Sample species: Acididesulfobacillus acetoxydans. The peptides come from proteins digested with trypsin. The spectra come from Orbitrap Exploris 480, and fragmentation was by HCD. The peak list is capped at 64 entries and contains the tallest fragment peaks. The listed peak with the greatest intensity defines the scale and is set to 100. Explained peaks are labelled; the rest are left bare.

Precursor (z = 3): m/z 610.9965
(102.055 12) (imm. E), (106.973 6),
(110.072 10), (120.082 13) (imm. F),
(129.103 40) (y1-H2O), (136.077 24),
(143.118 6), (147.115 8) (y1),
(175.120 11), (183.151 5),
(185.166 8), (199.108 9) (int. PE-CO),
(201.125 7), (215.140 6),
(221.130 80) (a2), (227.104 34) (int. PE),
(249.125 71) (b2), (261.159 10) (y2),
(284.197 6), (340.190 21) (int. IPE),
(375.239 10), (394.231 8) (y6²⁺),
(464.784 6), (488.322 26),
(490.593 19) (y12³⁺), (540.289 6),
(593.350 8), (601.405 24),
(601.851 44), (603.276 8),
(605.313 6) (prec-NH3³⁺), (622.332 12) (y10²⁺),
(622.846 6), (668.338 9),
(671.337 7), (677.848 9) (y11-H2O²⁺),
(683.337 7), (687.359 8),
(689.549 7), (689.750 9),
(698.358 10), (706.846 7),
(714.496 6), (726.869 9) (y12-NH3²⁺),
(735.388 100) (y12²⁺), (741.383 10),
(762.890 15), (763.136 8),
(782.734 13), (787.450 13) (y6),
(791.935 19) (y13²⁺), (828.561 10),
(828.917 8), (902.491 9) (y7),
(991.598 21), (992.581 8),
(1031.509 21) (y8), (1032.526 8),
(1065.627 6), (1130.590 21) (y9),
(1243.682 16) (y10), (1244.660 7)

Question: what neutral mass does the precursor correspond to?
1829.968 Da, which is the difference m/z − 1.00728 multiplied by 3.

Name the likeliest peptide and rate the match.
TFIPEIVEDLRQENK (confidence 99%)